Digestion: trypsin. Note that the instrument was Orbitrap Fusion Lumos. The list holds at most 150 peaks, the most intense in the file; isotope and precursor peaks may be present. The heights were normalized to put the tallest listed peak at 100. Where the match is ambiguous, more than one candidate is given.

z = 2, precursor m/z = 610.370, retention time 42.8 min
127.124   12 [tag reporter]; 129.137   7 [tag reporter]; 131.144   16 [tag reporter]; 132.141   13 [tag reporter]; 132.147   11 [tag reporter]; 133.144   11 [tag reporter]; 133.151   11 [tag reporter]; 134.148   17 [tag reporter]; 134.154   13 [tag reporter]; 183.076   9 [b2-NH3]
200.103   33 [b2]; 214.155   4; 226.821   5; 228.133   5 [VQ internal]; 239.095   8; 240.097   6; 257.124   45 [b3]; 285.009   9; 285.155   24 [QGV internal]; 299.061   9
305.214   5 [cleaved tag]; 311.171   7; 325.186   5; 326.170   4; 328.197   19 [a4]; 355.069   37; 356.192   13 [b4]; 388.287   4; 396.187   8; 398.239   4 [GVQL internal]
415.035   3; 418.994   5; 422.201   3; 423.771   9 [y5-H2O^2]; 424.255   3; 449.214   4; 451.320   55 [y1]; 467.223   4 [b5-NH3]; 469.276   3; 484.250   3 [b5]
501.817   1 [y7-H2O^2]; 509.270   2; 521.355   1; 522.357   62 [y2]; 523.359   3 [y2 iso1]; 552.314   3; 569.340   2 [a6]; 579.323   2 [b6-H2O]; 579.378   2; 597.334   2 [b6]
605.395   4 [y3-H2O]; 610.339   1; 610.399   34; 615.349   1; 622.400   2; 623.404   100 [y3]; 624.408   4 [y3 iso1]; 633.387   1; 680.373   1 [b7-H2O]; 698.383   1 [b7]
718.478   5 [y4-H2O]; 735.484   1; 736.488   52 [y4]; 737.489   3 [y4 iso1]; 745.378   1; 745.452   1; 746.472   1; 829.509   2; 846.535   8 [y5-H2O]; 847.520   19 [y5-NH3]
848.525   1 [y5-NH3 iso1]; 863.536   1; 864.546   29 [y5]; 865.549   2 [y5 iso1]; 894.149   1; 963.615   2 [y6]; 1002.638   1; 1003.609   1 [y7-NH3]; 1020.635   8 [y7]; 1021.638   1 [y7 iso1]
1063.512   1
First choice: AQGVQLTAK(+304.21), almost certain
Mods: a TMTpro tag on K9
Calculated monoisotopic mass: 1218.7257 Da
Intensity explained: 78%
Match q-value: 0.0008
Precursor neutral mass: 1218.725 Da
Stretches of unproven order: A1-Q2